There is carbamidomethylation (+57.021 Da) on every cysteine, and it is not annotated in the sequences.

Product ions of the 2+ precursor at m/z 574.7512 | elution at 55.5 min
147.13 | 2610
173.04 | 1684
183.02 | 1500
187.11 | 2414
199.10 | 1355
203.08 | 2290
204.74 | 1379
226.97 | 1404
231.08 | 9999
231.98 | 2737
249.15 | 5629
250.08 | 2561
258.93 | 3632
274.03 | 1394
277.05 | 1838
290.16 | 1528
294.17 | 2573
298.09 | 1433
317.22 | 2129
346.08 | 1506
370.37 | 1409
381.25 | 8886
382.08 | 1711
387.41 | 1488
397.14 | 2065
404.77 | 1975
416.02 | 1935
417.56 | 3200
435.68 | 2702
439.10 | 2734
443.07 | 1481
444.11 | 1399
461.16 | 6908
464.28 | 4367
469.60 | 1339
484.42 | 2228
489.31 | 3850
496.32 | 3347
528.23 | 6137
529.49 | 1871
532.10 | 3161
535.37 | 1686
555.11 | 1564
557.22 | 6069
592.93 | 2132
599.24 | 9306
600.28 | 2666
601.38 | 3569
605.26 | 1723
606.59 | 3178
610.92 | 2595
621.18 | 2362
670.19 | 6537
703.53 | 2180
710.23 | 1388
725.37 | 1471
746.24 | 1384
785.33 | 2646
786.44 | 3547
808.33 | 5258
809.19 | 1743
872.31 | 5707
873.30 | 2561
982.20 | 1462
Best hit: EFSDAAFSM(+15.99)K
Estimated probability: 99%
Close rivals: none close
Modifications: oxidation on M9
Explained intensity: 37%
Bonds covered: 8 of 9
Source protein: PPIC-type PPIASE domain protein (HMPREF0389_00275, D6GRR9)
Residues: 254-263
Protein's organism: Filifactor alocis
Precursor neutral mass: 1147.488 Da
What each peak is:
147.13 | 2610 = y1+
173.04 | 1684 = unassigned
183.02 | 1500 = unassigned
187.11 | 2414 = unassigned
199.10 | 1355 = unassigned
203.08 | 2290 = unassigned
204.74 | 1379 = unassigned
226.97 | 1404 = unassigned
231.08 | 9999 = unassigned
231.98 | 2737 = unassigned
249.15 | 5629 = a2+
250.08 | 2561 = unassigned
258.93 | 3632 = unassigned
274.03 | 1394 = unassigned
277.05 | 1838 = b2+
290.16 | 1528 = unassigned
294.17 | 2573 = y2+
298.09 | 1433 = unassigned
317.22 | 2129 = unassigned
346.08 | 1506 = b3-H2O+
370.37 | 1409 = unassigned
381.25 | 8886 = y3+
382.08 | 1711 = y3+ M+1
387.41 | 1488 = unassigned
397.14 | 2065 = unassigned
404.77 | 1975 = unassigned
416.02 | 1935 = unassigned
417.56 | 3200 = unassigned
435.68 | 2702 = unassigned
439.10 | 2734 = unassigned
443.07 | 1481 = unassigned
444.11 | 1399 = unassigned
461.16 | 6908 = b4-H2O+
464.28 | 4367 = unassigned
469.60 | 1339 = unassigned
484.42 | 2228 = unassigned
489.31 | 3850 = unassigned
496.32 | 3347 = unassigned
528.23 | 6137 = y4+
529.49 | 1871 = unassigned
532.10 | 3161 = unassigned
535.37 | 1686 = unassigned
555.11 | 1564 = unassigned
557.22 | 6069 = unassigned
592.93 | 2132 = unassigned
599.24 | 9306 = y5+
600.28 | 2666 = y5+ M+1
601.38 | 3569 = unassigned
605.26 | 1723 = unassigned
606.59 | 3178 = unassigned
610.92 | 2595 = unassigned
621.18 | 2362 = b6+
670.19 | 6537 = y6+
703.53 | 2180 = unassigned
710.23 | 1388 = unassigned
725.37 | 1471 = unassigned
746.24 | 1384 = unassigned
785.33 | 2646 = y7+
786.44 | 3547 = unassigned
808.33 | 5258 = unassigned
809.19 | 1743 = unassigned
872.31 | 5707 = y8+
873.30 | 2561 = y8+ M+1
982.20 | 1462 = unassigned

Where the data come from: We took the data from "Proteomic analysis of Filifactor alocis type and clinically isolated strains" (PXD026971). Source species: Filifactor alocis. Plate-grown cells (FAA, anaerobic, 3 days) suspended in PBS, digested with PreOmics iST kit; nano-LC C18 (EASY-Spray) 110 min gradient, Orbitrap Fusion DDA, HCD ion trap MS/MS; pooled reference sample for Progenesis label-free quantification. Recorded for this sample: material: cells; medium: fastidious anaerobe agar; time: 3 days; extract: tryptic digest (PreOmics iST). The proteins had been digested by trypsin. Peptides were fragmented with HCD and the spectra were recorded on Orbitrap Fusion. The fragment scans are low resolution (about ±0.5 m/z).